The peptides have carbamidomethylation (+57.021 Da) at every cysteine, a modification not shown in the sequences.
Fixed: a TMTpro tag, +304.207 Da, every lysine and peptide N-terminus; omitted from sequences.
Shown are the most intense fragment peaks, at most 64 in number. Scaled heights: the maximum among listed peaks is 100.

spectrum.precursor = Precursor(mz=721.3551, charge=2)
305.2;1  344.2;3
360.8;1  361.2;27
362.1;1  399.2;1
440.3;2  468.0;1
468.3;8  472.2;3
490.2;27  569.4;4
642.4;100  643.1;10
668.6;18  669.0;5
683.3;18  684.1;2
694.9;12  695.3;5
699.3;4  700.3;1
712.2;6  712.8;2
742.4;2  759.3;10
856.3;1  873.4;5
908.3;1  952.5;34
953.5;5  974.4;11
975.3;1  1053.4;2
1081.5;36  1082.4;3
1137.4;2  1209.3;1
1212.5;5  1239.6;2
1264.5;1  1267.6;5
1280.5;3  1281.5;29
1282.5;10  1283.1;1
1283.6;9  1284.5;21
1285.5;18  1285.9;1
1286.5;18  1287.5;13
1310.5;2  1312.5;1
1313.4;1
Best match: YTNPGDEWR
Est. probability: 0.99
Molecular formula: C58[13C]7H93N15[15N]2O20
Calculated mass: 1440.6958 Da
Cleavages seen: 6 of 8
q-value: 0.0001
Organism: Streptomyces formicae
Peak labels: 344.2 -> y2-NH3 | 361.2 -> y2 | 362.1 -> y2 13C | 440.3 -> a1 | 468.3 -> b1 | 472.2 -> y3-H2O | 490.2 -> y3 | 569.4 -> b2 | 683.3 -> b3 | 712.2 -> precursor-H2O++ | 759.3 -> y6 | 873.4 -> y7 | 952.5 -> b6 | 953.5 -> b6 13C | 974.4 -> y8 | 975.3 -> y8 13C | 1053.4 -> a7 | 1081.5 -> b7 | 1082.4 -> b7 13C | 1267.6 -> b8

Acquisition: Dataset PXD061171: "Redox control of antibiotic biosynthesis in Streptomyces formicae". Species of origin: Streptomyces formicae. Recorded for this sample: material: whole-cell biomass; medium: SFM agar; time: 5 days growth. Protein cleavage by trypsin. Setup: Orbitrap Eclipse, CID. The fragment scans are low resolution (about ±0.5 m/z).